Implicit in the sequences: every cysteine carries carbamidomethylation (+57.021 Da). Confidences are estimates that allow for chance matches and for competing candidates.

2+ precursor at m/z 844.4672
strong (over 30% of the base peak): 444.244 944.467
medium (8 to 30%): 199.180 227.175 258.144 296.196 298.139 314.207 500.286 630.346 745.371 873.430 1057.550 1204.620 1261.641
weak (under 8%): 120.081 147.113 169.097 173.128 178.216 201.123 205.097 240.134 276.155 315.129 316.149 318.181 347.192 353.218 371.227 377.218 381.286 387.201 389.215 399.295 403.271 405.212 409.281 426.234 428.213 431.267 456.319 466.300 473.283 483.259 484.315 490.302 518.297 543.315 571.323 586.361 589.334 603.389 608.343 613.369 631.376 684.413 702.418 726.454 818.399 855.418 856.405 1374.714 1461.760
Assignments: 147.113 -> y1; 276.155 -> y2; 347.192 -> y3; 444.244 -> y4; 543.315 -> y5; 630.346 -> y6; 745.371 -> y7; 873.430 -> y8; 944.467 -> y9; 1057.550 -> y10; 1204.620 -> y11; 1261.641 -> y12; 1374.714 -> y13; 1461.760 -> y14; 227.175 -> b2; 314.207 -> b3; 484.315 -> b5; 631.376 -> b6; 258.144 -> y2-H2O; 426.234 -> y4-H2O; 855.418 -> y8-H2O; 856.405 -> y8-NH3; 428.213 -> y8-H2O^2+; 296.196 -> b3-H2O; 409.281 -> b4-H2O; 466.300 -> b5-H2O; 613.369 -> b6-H2O; 726.454 -> b7-H2O; 199.180 -> a2; 456.319 -> a5; 603.389 -> a6; 169.097 -> int. PA; 173.128 -> int. LS-CO; 201.123 -> int. LS; 205.097 -> int. GF; 298.139 -> int. PAE; 315.129 -> int. AQD; 318.181 -> int. LGF; 371.227 -> int. LSLG; 389.215 -> int. GFLA; 405.212 -> int. SLGF; 431.267 -> int. LGFL; 120.081 -> imm F
Assignment: LLSLGFLAQDSVPAEK, high
Mods: none | Elemental formula: C77H126N18O24 | Share of listed intensity explained: 86% | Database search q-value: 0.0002 | Precursor neutral mass: 1686.920 Da | Residues the ladder does not order: none

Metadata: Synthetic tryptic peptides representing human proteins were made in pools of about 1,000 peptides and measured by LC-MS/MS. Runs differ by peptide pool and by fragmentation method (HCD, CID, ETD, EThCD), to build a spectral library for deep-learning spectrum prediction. Conditions of this sample: run type: standard; material: synthetic tryptic peptide pool. Data were collected with HCD fragmentation on Orbitrap Fusion ETD. The peptides are synthetic standards.